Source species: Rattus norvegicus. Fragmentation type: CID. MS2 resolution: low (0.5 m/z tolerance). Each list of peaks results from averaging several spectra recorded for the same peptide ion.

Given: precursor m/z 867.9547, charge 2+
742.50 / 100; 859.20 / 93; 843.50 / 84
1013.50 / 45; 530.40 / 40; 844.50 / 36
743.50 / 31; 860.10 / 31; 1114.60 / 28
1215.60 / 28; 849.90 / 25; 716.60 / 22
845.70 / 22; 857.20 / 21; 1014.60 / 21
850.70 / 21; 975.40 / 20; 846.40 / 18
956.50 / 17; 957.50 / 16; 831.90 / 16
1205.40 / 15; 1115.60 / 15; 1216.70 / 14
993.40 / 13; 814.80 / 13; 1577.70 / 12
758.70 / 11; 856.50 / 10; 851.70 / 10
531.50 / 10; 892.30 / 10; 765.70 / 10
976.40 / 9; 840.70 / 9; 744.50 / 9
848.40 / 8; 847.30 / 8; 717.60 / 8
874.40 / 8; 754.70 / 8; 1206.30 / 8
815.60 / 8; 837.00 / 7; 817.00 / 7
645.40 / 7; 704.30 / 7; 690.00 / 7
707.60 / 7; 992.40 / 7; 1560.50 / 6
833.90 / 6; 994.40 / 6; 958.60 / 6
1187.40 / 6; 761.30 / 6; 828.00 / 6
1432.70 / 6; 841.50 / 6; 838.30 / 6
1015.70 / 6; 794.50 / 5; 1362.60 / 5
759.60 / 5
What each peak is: 530.40 y4, 645.40 y5, 742.50 y6, 843.50 y7, 956.50 y8, 1013.50 y9, 1114.60 y10, 1215.60 y11, 716.60 y13^2, 794.50 y15^2, 892.30 b9, 993.40 b10, 1205.40 b12, 1432.70 b14, 704.30 b7-18, 761.30 b8-18, 874.40 b9-18, 975.40 b10-18, 1187.40 b12-18, 859.20 precursor-18^2, 531.50 y4+i, 743.50 y6+i, 844.50 y7+i, 976.40 b10-18+i, 994.40 b10+i, 1014.60 y9+i, 1115.60 y10+i, 1206.30 b12+i, 1216.70 y11+i
Likeliest peptide: FGVSETTGLTPDQVKR
Estimated confidence: confident
Modifications: none | Molecular formula: C75H123N21O26 | Intensity explained: 65% | Bonds covered: 11 of 15 | From protein: Sarcoplasmic/endoplasmic reticulum calcium ATPase 1 (Atp2a1, Q64578) | Organism: Rattus norvegicus